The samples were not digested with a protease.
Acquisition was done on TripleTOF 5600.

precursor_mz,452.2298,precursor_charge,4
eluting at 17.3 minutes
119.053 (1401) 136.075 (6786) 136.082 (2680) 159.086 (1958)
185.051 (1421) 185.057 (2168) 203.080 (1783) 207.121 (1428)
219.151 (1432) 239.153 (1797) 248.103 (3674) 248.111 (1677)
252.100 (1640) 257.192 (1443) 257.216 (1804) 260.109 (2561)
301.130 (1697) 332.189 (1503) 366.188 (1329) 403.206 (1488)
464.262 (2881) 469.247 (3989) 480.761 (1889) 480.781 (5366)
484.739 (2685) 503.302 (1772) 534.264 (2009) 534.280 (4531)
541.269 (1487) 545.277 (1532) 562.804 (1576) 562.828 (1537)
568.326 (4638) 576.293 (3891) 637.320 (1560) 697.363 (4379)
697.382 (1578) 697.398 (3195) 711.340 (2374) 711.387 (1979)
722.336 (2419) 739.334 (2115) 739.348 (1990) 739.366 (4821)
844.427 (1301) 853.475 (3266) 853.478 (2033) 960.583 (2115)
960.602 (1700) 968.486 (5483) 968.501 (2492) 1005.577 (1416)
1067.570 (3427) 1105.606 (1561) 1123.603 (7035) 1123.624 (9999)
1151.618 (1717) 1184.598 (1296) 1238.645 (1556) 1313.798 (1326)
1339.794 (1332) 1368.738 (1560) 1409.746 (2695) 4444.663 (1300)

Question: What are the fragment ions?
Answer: y3 (332.189) | y4 (469.247) | y5 (568.326) | y6 (697.363) | y8 (853.475) | y9 (968.486) | y9^2+ (484.739) | y10 (1067.570) | y10^2+ (534.280) | b4 (576.293) | b5 (739.348) | b5-NH3 (722.336) | imm. Y (136.075)

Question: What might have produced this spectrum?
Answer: KFNWYVDGVEVHNAK
Match confidence: 99%